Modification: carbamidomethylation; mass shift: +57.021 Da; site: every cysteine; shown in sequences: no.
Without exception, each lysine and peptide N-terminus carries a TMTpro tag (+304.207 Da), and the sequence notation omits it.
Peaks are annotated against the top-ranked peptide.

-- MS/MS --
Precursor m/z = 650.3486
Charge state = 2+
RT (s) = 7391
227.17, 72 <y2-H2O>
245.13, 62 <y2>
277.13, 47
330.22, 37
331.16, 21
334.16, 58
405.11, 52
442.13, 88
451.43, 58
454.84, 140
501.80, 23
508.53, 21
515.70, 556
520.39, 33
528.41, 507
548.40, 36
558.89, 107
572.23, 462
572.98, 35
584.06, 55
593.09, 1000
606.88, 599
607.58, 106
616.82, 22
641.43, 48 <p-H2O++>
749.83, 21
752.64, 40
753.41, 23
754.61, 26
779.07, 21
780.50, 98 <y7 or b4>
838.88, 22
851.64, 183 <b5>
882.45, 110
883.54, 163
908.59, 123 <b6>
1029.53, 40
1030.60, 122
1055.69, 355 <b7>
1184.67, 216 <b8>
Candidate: TNFLAGFEP
Assignment confidence: secure
Modifications: only the fixed ones
Chemical formula: C55[13C]7H91N11[15N]2O17
Theoretical neutral mass: 1298.6831 Da
Precursor mass error: -0.4 ppm
Explained intensity: 20%
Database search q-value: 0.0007
Protein's organism: Mus musculus
Neutral mass: 1298.683 Da
Peptide ends: one end was not made by the enzyme
Order not fixed by the main ion series: T1-A5

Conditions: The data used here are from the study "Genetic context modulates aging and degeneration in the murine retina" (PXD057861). Organism of origin: Mus musculus. Conditions of this sample: material: retina; mixed conditions: nine mouse strains at 4, 12 and 18 months, both sexes, plus pooled carrier channel. The peptides come from proteins digested with trypsin. How were the spectra acquired? On Orbitrap Eclipse, using CID. Expect fragment mass errors of up to 0.5 m/z.